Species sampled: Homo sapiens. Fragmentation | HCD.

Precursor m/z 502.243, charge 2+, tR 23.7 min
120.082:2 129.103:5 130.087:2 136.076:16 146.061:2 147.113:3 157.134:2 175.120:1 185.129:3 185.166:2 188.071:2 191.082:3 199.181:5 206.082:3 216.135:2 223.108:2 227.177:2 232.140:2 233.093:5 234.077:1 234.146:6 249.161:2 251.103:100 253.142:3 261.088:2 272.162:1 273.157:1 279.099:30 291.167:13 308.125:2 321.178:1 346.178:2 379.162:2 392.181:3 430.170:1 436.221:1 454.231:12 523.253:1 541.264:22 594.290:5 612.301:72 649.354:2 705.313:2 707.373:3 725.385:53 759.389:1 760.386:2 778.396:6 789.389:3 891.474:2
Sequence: DYIASYGSK
Estimated confidence: 99%
Intensity explained: 86%; Cleavages seen: 7 of 8
Fragment matches: y1-H2O = 129.10 | y1-NH3 = 130.09 | immonium Y = 136.08 | y1 = 147.11 | int. IA-CO = 157.13 | int. IA = 185.13 | y2-H2O = 216.14 | y2 = 234.15 | a2 = 251.10 | b2-H2O = 261.09 | int. IAS = 272.16 | y3-H2O = 273.16 | b2 = 279.10 | y3 = 291.17 | int. SYG = 308.13 | int. ASYG = 379.16 | b3 = 392.18 | y4-H2O = 436.22 | y4 = 454.23 | y5-H2O = 523.25 | y5 = 541.26 | y6-H2O = 594.29 | y6 = 612.30 | y7-H2O = 707.37 | y7 = 725.39